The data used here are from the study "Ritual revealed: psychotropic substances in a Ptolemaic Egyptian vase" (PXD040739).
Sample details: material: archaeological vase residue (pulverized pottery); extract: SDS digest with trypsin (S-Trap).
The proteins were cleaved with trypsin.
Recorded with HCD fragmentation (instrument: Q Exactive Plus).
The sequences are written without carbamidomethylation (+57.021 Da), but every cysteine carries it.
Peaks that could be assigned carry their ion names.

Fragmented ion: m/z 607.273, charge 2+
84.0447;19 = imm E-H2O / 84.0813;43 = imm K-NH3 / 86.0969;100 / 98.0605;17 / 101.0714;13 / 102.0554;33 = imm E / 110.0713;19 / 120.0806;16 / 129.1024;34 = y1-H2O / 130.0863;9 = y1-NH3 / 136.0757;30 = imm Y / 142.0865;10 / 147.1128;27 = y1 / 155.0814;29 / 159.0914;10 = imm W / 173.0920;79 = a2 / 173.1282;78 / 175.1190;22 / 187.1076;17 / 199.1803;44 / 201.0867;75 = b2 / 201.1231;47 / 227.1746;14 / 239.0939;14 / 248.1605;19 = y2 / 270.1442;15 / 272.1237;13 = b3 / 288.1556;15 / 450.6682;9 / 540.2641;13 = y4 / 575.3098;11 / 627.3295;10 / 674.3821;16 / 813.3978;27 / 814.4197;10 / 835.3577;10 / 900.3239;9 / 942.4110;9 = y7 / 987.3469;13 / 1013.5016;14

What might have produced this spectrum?
AEAESWYQ(deam)TK [0.98]

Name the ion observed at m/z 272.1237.
That peak, m/z 272.1237, is b3: the first 3 residues (AEA), charge 1+.

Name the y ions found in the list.
y1, y2, y4 and y7.

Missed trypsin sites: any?
None.